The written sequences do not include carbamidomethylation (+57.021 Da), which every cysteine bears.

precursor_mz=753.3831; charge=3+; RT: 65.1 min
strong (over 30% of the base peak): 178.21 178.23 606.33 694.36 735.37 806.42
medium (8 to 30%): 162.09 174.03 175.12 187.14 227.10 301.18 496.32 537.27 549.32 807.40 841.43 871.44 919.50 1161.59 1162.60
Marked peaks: 175.12 (y1 +R) | 549.32 (y4 +FQV) | 606.33 (y5 +G) | 735.37 (y6 +E) | 806.42 (y7 +A) | 919.50 (y8 +L) | 1161.59 (y12) | 694.36 (y14^2 +PE) | 871.44 (b7) | 227.10 (int PE)
Peptide: IQK(+114.04)AQGMPEGGGALAEGFQVR
Chance of being right: 0.90
Formula: C96H156N30O31S; Matched intensity: 45%; Protein: Mitofusin-2 (MFN2, O95140); Location: 314-334; Organism: Homo sapiens; Measured neutral mass: 2257.127 Da; Stretches of unproven order: I1-M7, P8-E9, G10-A13, F18-V20

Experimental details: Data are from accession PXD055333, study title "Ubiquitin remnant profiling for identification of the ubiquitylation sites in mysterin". The analysed material came from Homo sapiens. Conditions of this sample: strain: HEK293T; material: cells; extract: K-ε-GG ubiquitin remnant peptide enrichment. Digestion of the proteins employed trypsin. Instrument used: Orbitrap Fusion Lumos. Fragmentation used: HCD.